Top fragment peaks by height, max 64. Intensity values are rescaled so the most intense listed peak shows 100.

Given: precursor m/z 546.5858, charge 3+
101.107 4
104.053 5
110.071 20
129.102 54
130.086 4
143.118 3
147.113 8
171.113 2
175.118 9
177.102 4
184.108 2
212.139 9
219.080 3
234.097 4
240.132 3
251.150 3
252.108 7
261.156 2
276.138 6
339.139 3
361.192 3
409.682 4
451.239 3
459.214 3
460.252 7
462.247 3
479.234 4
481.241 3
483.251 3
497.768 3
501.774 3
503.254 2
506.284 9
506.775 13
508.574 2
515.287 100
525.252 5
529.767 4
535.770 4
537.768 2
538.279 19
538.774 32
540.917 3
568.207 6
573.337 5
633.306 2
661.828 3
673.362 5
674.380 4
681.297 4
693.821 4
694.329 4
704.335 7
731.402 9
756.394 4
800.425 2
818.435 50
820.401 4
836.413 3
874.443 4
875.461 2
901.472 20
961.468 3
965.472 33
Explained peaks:
- 147.113: y1 +K
- 261.156: y2 +N
- 503.254: y5 +GNA
- 673.362: y7 +GL
- 820.401: y8 +M[Oxidation]
- 479.234: y9^2+ +H
- 535.770: y10^2+ +I
- 693.821: y14^2+
- 508.574: y15^3+ +H
- 252.108: b3 +GGH
- 339.139: b4 +S
- 568.207: b7 +GGD
- 681.297: b8 +I
- 409.682: b9^2+ +H
- 129.102: y1-H2O
- 130.086: y1-NH3
- 756.394: y8-CH4SO
- 661.828: y14-CH4SO^2+
- 234.097: b3-H2O
- 525.252: precursor-CH4SO^3+
- 540.917: precursor-NH3^3+
- 101.107: K immonium
- 104.053: M immonium
- 110.071: H immonium
- 694.329: y14^2+ isotope
Likeliest peptide: GGHSGGDIHM[Oxidation]GLGNANK
Confidence: 99%
PTMs: oxidation on M10
Mass error: -1.2 ppm
Intensity explained: 29%
Probably mixed in: KM[Oxidation]SGTIGVER, charge 2, m/z 547.29; its peaks: y1 175.118, b2 276.138, y4 460.252, y5 573.337, y6 674.380, y7 731.402, y8 818.435, y9 965.472

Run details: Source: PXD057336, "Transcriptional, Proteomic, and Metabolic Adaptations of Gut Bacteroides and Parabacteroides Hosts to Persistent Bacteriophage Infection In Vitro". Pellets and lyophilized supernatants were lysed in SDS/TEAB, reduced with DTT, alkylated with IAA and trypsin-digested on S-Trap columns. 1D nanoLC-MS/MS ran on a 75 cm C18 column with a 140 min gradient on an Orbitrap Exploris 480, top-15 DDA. The digest was prepared with trypsin. Mass spectrometer Orbitrap Exploris 480, fragmentation HCD.